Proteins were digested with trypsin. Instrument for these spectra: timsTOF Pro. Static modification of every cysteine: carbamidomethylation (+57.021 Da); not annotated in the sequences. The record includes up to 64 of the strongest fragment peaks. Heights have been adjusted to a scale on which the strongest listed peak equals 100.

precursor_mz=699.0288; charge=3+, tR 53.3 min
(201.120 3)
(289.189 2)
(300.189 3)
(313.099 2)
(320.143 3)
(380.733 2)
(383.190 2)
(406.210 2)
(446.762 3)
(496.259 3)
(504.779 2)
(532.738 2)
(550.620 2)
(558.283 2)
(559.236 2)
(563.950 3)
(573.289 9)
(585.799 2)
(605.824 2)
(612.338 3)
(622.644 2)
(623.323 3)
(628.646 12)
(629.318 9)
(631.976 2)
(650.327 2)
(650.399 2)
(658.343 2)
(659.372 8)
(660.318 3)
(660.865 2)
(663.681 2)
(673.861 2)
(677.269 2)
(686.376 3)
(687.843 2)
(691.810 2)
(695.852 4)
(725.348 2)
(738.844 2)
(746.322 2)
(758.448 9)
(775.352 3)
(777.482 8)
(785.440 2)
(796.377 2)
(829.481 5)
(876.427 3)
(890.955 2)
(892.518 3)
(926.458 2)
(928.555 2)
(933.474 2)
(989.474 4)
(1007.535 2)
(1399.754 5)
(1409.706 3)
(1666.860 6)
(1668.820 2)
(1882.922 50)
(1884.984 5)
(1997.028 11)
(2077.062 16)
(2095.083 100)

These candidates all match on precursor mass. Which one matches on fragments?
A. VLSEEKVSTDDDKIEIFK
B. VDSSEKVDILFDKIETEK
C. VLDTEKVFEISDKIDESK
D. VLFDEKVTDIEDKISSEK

A, i.e. VLSEEKVSTDDDKIEIFK.

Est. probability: 0.99
Assignments: 777.482 is y6; 892.518 is y7; 446.762 is y7^2; 1007.535 is y8; 1409.706 is y12; 1666.860 is y14; 1882.922 is y16; 300.189 is b3; 558.283 is b5; 686.376 is b6; 785.440 is b7; 380.733 is y6-NH3^2; 2095.083 is prec